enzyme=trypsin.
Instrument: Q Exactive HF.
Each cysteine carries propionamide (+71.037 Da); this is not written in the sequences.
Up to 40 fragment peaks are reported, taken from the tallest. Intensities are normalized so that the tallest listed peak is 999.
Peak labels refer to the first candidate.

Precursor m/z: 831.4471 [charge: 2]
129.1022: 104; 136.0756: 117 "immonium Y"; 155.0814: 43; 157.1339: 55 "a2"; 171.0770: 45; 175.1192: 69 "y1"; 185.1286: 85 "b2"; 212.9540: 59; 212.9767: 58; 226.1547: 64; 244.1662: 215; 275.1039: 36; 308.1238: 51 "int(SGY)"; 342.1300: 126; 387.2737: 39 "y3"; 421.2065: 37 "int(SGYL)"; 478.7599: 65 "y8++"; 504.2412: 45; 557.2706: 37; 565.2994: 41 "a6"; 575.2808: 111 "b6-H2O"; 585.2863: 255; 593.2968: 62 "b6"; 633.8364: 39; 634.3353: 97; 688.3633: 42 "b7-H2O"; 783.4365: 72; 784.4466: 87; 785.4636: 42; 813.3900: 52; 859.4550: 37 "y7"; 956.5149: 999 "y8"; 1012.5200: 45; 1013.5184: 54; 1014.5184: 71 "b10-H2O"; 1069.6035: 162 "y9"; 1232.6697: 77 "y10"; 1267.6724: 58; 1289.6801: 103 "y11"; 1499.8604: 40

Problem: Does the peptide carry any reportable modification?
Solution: The answer is no.

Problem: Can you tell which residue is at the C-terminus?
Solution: R, that is, arginine.

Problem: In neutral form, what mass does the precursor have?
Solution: By the relation M = (m/z − 1.00728) × 2, M is 1660.880 Da.

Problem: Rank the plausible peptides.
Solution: IATSGYLPTQQDVLR, 0.99

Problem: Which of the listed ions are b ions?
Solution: b2 and b6.

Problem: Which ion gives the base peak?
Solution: m/z 956.5149: y8, the last 8 residues (PTQQDVLR), charge 1+.

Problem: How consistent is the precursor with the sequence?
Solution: +0.7 ppm, based on a calculated m/z of 831.4465.

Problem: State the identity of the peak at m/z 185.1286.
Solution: Identity of m/z 185.1286: b2 - the first 2 residues (IA), charge 1+.